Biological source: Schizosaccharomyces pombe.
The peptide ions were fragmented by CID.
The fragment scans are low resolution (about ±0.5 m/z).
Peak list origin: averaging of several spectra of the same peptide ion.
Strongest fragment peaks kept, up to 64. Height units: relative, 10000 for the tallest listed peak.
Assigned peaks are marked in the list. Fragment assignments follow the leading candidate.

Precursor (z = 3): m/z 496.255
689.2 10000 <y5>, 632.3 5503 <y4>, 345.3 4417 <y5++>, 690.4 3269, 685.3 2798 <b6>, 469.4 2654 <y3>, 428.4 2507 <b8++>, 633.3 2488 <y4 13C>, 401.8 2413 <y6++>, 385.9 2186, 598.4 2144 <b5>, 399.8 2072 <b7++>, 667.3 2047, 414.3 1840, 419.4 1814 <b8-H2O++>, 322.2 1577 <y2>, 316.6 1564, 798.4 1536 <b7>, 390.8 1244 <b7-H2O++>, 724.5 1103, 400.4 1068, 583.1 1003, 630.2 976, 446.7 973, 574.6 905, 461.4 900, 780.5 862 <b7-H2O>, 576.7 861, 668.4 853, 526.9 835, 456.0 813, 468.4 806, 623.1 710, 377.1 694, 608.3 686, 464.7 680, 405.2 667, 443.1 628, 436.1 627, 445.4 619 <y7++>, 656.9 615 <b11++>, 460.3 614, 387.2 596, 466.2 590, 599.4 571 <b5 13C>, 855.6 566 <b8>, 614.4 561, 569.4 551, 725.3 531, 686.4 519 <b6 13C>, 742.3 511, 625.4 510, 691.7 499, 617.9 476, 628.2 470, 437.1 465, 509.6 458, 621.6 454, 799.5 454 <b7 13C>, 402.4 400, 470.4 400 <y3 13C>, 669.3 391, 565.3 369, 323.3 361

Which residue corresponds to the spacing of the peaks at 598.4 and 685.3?
Observed 86.9, residue mass 87.0, matched to serine (S).

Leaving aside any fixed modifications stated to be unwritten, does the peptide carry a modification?
Yes, it is modified: oxidation on M10.

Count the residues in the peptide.
Residue count: 12.

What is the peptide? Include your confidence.
- YHAIISIGYM(ox)FR - 0.99

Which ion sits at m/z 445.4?
m/z 445.4 is due to y7++, that is, the last 7 residues (SIGYMFR), charge 2+.

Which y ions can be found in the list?
y2, y3, y4, y5, y6 and y7.